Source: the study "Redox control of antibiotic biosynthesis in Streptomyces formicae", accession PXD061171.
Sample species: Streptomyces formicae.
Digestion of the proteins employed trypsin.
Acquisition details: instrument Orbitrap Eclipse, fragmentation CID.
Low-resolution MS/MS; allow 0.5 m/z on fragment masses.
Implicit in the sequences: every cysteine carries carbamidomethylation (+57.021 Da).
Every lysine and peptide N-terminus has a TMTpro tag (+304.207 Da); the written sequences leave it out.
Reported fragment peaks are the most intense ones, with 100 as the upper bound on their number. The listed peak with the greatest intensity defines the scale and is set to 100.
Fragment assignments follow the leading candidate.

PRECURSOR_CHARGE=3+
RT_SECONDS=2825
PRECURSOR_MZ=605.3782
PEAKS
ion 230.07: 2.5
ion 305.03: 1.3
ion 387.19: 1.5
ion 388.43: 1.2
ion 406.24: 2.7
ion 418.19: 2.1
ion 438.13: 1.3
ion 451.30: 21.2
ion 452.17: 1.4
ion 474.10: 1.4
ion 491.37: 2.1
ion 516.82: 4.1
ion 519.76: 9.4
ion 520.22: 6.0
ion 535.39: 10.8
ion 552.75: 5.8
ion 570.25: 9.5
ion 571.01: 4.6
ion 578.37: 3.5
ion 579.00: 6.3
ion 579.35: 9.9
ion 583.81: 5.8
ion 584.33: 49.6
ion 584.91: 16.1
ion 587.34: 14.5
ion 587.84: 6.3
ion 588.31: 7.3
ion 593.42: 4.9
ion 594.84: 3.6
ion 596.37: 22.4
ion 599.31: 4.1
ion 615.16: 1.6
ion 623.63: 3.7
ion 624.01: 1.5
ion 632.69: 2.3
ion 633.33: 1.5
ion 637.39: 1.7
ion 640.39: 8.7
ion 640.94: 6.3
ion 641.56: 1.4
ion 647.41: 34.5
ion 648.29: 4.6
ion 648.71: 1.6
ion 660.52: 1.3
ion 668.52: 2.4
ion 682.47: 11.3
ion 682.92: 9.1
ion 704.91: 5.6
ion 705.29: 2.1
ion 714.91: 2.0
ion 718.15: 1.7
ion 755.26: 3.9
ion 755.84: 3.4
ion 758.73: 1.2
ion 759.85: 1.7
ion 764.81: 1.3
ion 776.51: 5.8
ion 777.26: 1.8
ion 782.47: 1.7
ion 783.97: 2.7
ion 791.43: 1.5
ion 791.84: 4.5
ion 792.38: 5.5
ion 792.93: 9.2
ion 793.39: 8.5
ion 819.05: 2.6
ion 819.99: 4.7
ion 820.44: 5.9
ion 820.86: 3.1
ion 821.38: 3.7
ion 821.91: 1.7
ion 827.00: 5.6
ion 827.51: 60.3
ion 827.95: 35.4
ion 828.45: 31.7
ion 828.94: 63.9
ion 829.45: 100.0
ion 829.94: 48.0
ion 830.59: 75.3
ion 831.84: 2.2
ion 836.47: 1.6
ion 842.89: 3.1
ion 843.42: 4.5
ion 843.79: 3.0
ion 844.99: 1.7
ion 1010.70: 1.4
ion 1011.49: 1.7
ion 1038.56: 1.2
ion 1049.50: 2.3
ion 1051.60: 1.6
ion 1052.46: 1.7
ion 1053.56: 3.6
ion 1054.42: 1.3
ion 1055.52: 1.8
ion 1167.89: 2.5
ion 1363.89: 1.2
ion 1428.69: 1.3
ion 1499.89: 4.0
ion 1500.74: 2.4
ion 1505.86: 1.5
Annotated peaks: 406.24 (b1+), 451.30 (y1+), 452.17 (y1+ iso1), 519.76 (b4++), 535.39 (b2+), 578.37 (a3+), 584.33 (b5++), 596.37 (y5-NH3++ or y5-H2O++), 640.39 (y6++), 647.41 (y3+), 648.29 (y3+ iso1), 682.47 (b7++), 704.91 (y7++), 776.51 (y4+)
Best hit: TEAKEPVK
Assignment confidence: firm
Modified residues: only the fixed ones | Monoisotopic mass: 1813.1131 Da | Mass error: -0.2 ppm | Explained intensity: 22% | Bond coverage: 5 of 7 | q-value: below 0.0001 | Observed mass: 1813.113 Da | Order not fixed by the main ion series: A3-K4, P6-V7